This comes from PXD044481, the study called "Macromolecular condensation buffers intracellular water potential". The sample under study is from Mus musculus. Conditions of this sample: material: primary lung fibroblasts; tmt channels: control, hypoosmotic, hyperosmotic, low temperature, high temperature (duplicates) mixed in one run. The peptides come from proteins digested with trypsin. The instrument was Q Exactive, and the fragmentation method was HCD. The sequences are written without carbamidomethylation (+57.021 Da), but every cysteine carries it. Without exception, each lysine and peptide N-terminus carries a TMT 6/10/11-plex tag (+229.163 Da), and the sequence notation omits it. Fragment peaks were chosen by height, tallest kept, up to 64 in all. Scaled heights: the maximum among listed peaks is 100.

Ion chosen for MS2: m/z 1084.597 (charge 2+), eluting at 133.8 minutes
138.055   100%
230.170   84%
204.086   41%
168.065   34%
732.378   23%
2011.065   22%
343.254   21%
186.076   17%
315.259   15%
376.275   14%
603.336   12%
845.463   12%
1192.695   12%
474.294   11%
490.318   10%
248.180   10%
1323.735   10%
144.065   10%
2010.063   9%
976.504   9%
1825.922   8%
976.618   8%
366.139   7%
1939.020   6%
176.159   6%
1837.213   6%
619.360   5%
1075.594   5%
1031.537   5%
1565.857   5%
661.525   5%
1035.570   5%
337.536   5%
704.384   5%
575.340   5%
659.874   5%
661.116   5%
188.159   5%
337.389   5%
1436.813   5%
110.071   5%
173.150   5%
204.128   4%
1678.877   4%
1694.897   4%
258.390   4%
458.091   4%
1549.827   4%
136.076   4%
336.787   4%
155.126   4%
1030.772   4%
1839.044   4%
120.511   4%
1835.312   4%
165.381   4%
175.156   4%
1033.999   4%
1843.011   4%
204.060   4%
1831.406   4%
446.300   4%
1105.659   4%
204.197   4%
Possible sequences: {"LMEEIMSEKENK": "high"}
PTMs: only the fixed ones
Cleavages seen: 11 of 11
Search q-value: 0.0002
Protein match: Probable ATP-dependent RNA helicase DDX5 (Ddx5, Q61656)
Residues: 332-343
Protein's organism: Mus musculus
Order taken from the database: none
Fragment matches:
ion	m/z
cleaved tag	230.170
a1	315.259
b1	343.254
y1	376.275
a2	446.300
b2	474.294
y2	490.318
a3	575.340
b3	603.336
y3	619.360
a4	704.384
b4	732.378
b5	845.463
b6	976.504
y4	976.618
precursor-H2O^2	1075.594
y5	1105.659
y6	1192.695
y7	1323.735
y8	1436.813
b9	1549.827
y9	1565.857
b10	1678.877
y10	1694.897